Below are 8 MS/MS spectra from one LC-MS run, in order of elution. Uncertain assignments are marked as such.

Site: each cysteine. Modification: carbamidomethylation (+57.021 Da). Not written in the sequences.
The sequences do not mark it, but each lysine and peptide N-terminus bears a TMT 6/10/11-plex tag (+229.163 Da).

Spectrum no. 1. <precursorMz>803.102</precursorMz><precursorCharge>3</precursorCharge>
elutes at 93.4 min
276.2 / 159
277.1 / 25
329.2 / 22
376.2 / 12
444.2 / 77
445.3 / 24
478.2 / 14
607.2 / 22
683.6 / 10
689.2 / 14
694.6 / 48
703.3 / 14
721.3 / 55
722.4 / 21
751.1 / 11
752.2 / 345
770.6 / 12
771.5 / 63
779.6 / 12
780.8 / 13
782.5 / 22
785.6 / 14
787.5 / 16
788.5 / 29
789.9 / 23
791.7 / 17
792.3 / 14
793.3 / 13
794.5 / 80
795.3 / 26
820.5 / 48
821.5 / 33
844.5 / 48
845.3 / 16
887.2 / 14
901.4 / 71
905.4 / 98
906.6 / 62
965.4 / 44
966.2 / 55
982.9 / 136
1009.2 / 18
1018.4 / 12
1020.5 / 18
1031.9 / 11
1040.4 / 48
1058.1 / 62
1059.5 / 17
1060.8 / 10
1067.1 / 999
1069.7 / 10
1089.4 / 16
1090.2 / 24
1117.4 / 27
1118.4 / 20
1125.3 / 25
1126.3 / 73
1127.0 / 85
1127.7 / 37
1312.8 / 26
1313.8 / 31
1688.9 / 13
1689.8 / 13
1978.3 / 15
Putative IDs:
1. VDYNVPLKDGQIESN(deam)TR | near certain, 98%
Chemical formula: C99[13C]8H173N25[15N]2O35
Measured neutral mass: 2406.284 Da
Marked peaks:
276.2  y(2) +TR
478.2  y(4) +SN(deam)
607.2  y(5) +E
905.4  y(8) +GQI
1020.5  y(9) +D
794.5  y(12)++ +PLK
982.9  y(15)++ +YNV
329.2  b(1) +V
444.2  b(2) +D
721.3  b(4) +YN
820.5  b(5) +V
694.6  b(8)++ +PLK
752.2  b(9)++ +D
965.4  b(13)++
771.5  b(10)-H2O++
445.3  b(2) iso1
722.4  b(4) iso1

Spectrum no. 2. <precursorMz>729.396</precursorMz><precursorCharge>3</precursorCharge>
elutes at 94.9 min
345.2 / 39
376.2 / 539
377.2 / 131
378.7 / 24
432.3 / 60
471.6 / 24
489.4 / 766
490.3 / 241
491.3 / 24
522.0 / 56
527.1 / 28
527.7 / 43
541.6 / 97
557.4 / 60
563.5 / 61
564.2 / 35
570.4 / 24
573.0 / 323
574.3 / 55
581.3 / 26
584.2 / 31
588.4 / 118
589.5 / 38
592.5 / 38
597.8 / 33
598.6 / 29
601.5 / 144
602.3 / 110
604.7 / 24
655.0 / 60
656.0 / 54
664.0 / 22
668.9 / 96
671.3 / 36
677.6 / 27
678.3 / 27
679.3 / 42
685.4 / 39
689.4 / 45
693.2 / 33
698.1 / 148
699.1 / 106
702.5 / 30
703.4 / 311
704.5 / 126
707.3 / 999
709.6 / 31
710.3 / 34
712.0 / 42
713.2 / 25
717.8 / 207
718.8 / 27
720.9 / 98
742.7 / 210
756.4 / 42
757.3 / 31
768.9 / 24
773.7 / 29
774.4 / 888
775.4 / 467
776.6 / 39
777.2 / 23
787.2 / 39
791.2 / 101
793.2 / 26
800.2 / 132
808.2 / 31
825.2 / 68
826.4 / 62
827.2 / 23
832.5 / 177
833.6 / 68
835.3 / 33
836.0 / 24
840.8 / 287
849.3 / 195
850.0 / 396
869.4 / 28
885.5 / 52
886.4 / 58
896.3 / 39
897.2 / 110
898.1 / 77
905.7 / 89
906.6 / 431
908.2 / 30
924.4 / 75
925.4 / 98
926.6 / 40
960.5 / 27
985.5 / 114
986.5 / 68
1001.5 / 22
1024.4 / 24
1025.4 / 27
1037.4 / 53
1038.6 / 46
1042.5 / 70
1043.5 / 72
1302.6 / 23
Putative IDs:
1. SN(deam)GLTAPNGPSQEDVIK | likely, 75%
2. SNGLTAPN(deam)GPSQEDVIK | long shot, 15%
These differ only in where the modification sits.
Measured neutral mass: 2185.166 Da
Marked peaks, assuming the first:
376.2  y(1) +K
489.4  y(2) +I
588.4  y(3) +V
832.5  y(5) +ED
960.5  y(6) +Q
573.0  y(8)++ +PS
601.5  y(9)++ +G
707.3  y(11)++ +PN
432.3  b(2) +SN(deam)
774.4  b(6)
985.5  b(8) +PN
1042.5  b(9) +G
800.2  b(14)++
698.1  y(11)-H2O++
756.4  b(6)-H2O
668.9  b(12)-H2O++
897.2  b(16)-H2O++
703.4  b(5) or y(4)
742.7  y(12)++ or b(13)++
849.3  b(15)++ or y(14)++
377.2  y(1) iso1
490.3  y(2) iso1
589.5  y(3) iso1
775.4  b(6) iso1
833.6  y(5) iso1
986.5  b(8) iso1

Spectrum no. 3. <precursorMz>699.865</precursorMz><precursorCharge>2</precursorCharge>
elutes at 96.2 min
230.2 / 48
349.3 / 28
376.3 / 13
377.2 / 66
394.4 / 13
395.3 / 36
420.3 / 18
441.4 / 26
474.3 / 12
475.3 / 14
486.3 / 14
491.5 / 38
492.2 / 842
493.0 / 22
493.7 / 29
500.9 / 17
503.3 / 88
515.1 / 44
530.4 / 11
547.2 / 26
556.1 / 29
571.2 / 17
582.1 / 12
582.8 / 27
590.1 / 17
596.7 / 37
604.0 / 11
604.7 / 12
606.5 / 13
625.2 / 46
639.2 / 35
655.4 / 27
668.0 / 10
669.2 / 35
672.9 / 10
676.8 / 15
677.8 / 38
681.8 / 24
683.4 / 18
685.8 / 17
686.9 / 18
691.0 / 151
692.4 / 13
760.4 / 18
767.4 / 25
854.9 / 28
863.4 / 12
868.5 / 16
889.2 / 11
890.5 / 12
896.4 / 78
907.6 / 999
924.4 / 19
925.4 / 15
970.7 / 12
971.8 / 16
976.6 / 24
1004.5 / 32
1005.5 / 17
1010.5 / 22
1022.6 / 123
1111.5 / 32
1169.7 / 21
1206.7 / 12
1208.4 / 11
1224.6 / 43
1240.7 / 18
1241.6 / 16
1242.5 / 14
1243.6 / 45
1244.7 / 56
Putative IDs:
1. FN(deam)FQENTIR | near certain, 99%
Chemical formula: C60[13C]4H96N15[15N]O19
Measured neutral mass: 1397.715 Da
Marked peaks:
503.3  y(4)
907.6  y(7) +FQE
1022.6  y(8) +N(deam)
377.2  b(1) +F
492.2  b(2) +N(deam)
767.4  b(4) +FQ
896.4  b(5) +E
1010.5  b(6) +N
1111.5  b(7) +T
1224.6  b(8) +I
1004.5  y(8)-H2O
349.3  a(1)
691.0  parent-H2O++

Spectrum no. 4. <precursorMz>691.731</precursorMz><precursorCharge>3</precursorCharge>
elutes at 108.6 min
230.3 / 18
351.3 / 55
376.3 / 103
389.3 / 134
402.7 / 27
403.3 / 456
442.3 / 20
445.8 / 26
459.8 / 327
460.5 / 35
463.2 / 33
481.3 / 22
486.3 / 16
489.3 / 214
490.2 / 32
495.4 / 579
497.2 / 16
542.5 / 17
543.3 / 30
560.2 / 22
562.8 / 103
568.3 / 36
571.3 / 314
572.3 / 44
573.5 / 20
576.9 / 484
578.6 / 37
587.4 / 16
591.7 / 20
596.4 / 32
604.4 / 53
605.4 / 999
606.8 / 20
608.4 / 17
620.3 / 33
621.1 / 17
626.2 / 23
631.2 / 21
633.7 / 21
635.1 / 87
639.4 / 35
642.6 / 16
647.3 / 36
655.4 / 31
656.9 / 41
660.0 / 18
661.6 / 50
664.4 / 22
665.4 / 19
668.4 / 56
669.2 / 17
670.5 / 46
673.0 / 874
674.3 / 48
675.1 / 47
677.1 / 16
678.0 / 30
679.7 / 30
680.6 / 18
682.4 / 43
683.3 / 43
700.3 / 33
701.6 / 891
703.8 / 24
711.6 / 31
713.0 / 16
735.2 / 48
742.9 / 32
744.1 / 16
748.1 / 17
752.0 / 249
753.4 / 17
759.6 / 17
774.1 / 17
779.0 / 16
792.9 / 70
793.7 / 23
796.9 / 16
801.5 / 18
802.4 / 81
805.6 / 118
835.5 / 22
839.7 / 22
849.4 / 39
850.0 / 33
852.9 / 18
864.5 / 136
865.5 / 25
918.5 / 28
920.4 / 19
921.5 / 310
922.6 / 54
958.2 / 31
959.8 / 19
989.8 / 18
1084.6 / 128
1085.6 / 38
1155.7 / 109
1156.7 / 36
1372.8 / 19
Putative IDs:
1. LVEPHIAYGYPN(deam)LK | near certain, 99%
Chemical formula: C93[13C]8H155N19[15N]2O25
Measured neutral mass: 2072.171 Da
Marked peaks:
376.3  y(1) +K
489.3  y(2) +L
604.4  y(3) +N(deam)
701.6  y(4) +P
351.3  y(4)++
864.5  y(5) +Y
921.5  y(6) +G
1084.6  y(7) +Y
1155.7  y(8) +A
635.1  y(9)++ +I
752.0  y(11)++ +PH
442.3  b(2) +LV
571.3  b(3) +E
668.4  b(4) +P
805.6  b(5) +H
403.3  b(5)++
918.5  b(6) +I
459.8  b(6)++
495.4  b(7)++ +A
576.9  b(8)++ +Y
605.4  b(9)++ +G
792.9  b(12)++ +YPN(deam)
849.4  b(13)++ +L
490.2  y(2) iso1
572.3  b(3) iso1
669.2  b(4) iso1
865.5  y(5) iso1
922.6  y(6) iso1
1085.6  y(7) iso1
1156.7  y(8) iso1

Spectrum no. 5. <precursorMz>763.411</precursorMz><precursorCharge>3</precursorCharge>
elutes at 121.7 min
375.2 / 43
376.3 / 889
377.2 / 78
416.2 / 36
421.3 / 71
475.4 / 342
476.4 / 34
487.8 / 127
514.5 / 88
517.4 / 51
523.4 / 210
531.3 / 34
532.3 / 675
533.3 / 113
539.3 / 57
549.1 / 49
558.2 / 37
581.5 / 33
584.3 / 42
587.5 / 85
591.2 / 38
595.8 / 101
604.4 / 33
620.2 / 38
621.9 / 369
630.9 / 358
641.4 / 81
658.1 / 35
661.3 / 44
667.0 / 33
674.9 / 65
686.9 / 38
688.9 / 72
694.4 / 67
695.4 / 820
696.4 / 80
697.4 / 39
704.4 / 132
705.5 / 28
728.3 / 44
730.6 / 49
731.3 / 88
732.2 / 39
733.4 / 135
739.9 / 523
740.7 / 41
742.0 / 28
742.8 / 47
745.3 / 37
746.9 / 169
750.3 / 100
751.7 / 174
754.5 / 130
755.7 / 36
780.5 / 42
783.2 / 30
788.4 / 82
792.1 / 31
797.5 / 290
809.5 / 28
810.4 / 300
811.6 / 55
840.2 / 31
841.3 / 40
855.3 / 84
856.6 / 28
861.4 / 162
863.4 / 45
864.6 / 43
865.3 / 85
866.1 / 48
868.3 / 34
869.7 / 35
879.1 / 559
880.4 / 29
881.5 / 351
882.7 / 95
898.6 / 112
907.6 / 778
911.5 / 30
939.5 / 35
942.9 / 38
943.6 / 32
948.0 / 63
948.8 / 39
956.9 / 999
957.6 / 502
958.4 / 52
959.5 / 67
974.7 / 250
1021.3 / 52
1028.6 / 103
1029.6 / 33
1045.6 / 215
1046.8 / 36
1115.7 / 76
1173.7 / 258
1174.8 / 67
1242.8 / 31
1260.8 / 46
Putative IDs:
1. SVTSEQLAQSFADYGVK | near certain, 99%
Chemical formula: C96[13C]8H164N22[15N]2O33
Measured neutral mass: 2287.211 Da
Specificity: one end was not made by the enzyme
Marked peaks:
376.3  y(1) +K
475.4  y(2) +V
532.3  y(3) +G
695.4  y(4) +Y
810.4  y(5) +D
881.5  y(6) +A
1028.6  y(7) +F
558.2  y(8)++ +S
416.2  b(2) +SV
517.4  b(3) +T
604.4  b(4) +S
733.4  b(5) +E
861.4  b(6) +Q
487.8  b(7)++ +L
1045.6  b(8) +A
523.4  b(8)++
1173.7  b(9) +Q
587.5  b(9)++
630.9  b(10)++ +S
704.4  b(11)++ +F
739.9  b(12)++ +A
797.5  b(13)++ +D
879.1  b(14)++ +Y
907.6  b(15)++ +G
956.9  b(16)++ +V
621.9  b(10)-H2O++
788.4  b(13)-H2O++
898.6  b(15)-H2O++
731.3  b(12)-H2O++ or b(12)-NH3++
377.2  y(1) iso1
476.4  y(2) iso1
533.3  y(3) iso1
696.4  y(4) iso1
811.6  y(5) iso1
1029.6  y(7) iso1
1046.8  b(8) iso1
1174.8  b(9) iso1

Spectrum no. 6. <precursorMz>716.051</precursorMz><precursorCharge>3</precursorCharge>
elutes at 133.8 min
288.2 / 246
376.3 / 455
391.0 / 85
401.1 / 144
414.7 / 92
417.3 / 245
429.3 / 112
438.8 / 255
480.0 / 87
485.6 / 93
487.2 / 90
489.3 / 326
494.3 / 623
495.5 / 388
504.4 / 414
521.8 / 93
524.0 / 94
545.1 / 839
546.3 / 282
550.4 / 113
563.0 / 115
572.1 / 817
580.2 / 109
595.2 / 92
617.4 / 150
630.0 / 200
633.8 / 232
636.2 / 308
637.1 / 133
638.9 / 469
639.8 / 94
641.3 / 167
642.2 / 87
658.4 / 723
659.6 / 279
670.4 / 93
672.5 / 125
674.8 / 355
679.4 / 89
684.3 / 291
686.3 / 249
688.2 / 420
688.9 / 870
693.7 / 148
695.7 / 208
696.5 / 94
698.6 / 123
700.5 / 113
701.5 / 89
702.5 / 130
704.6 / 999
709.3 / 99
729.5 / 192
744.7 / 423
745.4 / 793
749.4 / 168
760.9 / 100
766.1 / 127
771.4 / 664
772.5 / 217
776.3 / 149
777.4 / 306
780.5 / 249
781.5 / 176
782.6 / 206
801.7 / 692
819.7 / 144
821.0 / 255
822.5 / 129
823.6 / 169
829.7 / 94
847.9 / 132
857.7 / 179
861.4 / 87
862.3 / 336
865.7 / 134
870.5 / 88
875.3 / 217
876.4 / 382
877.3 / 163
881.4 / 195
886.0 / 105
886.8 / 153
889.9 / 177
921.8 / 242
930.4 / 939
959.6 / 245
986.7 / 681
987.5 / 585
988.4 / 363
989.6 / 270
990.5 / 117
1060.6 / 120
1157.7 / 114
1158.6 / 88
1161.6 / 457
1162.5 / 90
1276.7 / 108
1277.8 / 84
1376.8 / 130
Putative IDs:
1. QEQGGFLGDDVILQQ(deam)IR | very likely, 90%
2. QEQGGFLGDDVILQ(deam)QIR | long shot, 10%
These differ only in where the modification sits.
Chemical formula: C91[13C]4H153N24[15N]O31
Measured neutral mass: 2145.131 Da
Marked peaks, assuming the first:
288.2  y(2) +IR
417.3  y(3) +Q(deam)
545.1  y(4) +Q
658.4  y(5) +L
771.4  y(6) +I
870.5  y(7) +V
1157.7  y(10) +GDD
636.2  y(11)++ +L
709.3  y(12)++ +F
487.2  b(2) +QE
672.5  b(4) +QG
876.4  b(6) +GF
524.0  b(8)++ +LG
1161.6  b(9) +D
1276.7  b(10) +D
638.9  b(10)++
688.2  b(11)++ +V
745.4  b(12)++ +I
801.7  b(13)++ +L
865.7  b(14)++ +Q
930.4  b(15)++ +Q(deam)
986.7  b(16)++ +I
641.3  y(5)-NH3
546.3  y(4) iso1
642.2  y(5)-NH3 iso1
772.5  y(6) iso1
877.3  b(6) iso1
1158.6  y(10) iso1
1162.5  b(9) iso1
1277.8  b(10) iso1

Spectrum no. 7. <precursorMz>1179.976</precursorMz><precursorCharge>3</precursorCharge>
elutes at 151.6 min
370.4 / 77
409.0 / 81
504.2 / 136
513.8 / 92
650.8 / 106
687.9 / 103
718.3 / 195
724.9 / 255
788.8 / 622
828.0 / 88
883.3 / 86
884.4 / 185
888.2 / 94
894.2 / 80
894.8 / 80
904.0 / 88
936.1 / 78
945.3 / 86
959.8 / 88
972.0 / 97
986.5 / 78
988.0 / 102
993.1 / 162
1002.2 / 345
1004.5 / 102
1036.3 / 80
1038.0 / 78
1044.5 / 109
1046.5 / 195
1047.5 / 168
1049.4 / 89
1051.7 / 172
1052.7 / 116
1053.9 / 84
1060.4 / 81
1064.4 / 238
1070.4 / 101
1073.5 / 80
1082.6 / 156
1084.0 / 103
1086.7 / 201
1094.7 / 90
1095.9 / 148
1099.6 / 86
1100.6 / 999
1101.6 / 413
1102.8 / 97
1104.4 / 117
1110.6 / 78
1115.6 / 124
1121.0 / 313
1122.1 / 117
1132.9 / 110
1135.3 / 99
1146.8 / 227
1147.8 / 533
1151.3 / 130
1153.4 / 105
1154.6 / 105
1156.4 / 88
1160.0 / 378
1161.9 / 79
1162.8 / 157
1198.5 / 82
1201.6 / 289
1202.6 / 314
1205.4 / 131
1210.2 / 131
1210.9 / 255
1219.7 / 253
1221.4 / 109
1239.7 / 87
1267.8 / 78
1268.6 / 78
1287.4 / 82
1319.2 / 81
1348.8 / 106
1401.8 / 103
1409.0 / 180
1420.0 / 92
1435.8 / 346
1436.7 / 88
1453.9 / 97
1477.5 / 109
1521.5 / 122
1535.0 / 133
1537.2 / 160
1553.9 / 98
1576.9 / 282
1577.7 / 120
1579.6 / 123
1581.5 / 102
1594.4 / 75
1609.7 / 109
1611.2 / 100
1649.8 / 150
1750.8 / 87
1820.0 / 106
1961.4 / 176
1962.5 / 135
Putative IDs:
1. LNPVACHVVDIEPLTDVSFTPGEVLTAGK at M+1 | near certain, 99%
Chemical formula: C153[13C]8H260N36[15N]2O48S
Measured neutral mass: 3536.906 Da (M+1 peak)
Marked peaks:
504.2  y(3) +AGK
718.3  y(5) +LT
1100.6  y(9)
1201.6  y(10) +T
1348.8  y(11) +F
1435.8  y(12) +S
1535.0  y(13) +V
1649.8  y(14) +D
1750.8  y(15) +T
1160.0  y(20)++
884.4  b(6)
1219.7  b(9) +HVV
1576.9  b(12) +DIE
788.8  b(12)++
894.2  b(14)++ +PL
1002.2  b(16)++ +TD
1051.7  b(17)++ +V
1267.8  b(21)++
1581.5  b(28)++
986.5  y(8)-NH3
1082.6  y(9)-H2O
1004.5  b(7)-NH3
1202.6  b(9)-NH3
993.1  b(16)-H2O++
1210.2  b(20)-H2O++
1101.6  y(9) iso1
1436.7  y(12) iso1
1577.7  b(12) iso1

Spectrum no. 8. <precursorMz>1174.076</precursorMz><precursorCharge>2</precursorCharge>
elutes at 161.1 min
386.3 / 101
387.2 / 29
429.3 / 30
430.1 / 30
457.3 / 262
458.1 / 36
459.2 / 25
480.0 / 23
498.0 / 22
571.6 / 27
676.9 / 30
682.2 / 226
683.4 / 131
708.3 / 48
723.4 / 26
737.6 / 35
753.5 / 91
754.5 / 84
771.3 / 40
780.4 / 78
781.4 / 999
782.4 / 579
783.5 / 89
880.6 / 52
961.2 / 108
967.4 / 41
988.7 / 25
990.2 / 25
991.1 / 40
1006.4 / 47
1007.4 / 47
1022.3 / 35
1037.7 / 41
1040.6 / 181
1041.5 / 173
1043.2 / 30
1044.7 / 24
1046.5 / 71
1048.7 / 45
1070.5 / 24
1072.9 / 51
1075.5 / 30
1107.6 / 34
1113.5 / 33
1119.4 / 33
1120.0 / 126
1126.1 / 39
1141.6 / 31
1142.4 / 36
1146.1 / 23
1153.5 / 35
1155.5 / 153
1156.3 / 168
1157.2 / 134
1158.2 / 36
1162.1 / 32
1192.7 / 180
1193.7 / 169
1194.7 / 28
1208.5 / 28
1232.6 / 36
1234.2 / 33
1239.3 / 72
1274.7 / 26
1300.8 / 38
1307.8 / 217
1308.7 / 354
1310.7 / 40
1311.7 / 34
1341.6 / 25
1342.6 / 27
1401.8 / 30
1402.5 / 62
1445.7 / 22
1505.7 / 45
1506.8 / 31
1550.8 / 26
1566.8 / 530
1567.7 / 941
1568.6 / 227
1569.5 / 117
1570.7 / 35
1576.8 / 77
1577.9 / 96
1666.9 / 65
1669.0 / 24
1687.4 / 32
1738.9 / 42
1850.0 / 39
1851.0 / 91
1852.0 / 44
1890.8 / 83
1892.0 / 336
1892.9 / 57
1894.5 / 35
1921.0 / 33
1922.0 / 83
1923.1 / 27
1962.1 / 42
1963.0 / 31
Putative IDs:
1. GVAPQVPQWDPTACIACTF | near certain, 99%
Chemical formula: C102[13C]4H160N25[15N]O30S2
Measured neutral mass: 2346.137 Da
Specificity: one end was not made by the enzyme
Marked peaks:
771.3  y(6)
1040.6  y(9) +PTA
1155.5  y(10) +D
1341.6  y(11) +W
1566.8  y(13) +PQ
1890.8  y(16) +PQV
386.3  b(2) +GV
457.3  b(3) +A
682.2  b(5) +PQ
781.4  b(6) +V
1192.7  b(9) +PQW
1307.8  b(10) +D
1505.7  b(12) +PT
1576.8  b(13) +A
1850.0  b(15) +CI
1921.0  b(16) +A
988.7  b(8)-H2O
429.3  a(3)
753.5  a(6) or y(6)-H2O
387.2  b(2) iso1
458.1  b(3) iso1
683.4  b(5) iso1
782.4  b(6) iso1
1193.7  b(9) iso1
1506.8  b(12) iso1

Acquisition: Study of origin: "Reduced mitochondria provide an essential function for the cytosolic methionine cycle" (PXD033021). In terms of species, the sample is from Paratrimastix pyriformis. The sample: material: cells; tmt channels: differential centrifugation subcellular fractions (LOPIT). Digestion of the proteins employed trypsin. These are CID spectra acquired on Orbitrap Fusion. The fragment scans are low resolution (about ±0.5 m/z).